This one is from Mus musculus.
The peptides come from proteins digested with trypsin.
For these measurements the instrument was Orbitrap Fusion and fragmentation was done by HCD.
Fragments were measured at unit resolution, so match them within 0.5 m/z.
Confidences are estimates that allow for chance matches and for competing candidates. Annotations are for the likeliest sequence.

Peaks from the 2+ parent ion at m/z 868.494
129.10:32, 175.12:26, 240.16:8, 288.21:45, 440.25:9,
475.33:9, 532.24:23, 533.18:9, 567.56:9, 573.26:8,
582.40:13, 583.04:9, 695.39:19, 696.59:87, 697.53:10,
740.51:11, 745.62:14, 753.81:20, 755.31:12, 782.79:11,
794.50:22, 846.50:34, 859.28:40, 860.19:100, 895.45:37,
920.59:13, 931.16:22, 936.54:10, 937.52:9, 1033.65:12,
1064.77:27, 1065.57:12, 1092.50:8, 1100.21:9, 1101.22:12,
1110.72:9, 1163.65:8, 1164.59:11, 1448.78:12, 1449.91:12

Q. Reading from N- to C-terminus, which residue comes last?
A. Residue: arginine (R).

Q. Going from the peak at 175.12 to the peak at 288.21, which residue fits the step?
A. The spacing comes out at 113.09. That corresponds to leucine or isoleucine (L/I), residue mass 113.08.

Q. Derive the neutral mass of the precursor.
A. In daltons, 1734.973, from (m/z − 1.00728) × 2.

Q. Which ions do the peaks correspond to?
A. y1 = 175.12 | y2 = 288.21 | y9 = 1163.65 | y9²⁺ = 582.40 | y11²⁺ = 696.59 | y12²⁺ = 753.81 | b5 = 573.26 | b8 = 936.54 | b12 = 1448.78 | y7-NH3 = 920.59 | y8-NH3 = 1033.65 | parent-H2O²⁺ = 859.28 | b12 13C = 1449.91

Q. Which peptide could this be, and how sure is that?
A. TKDVEILHLRNELR
ID confidence: almost certain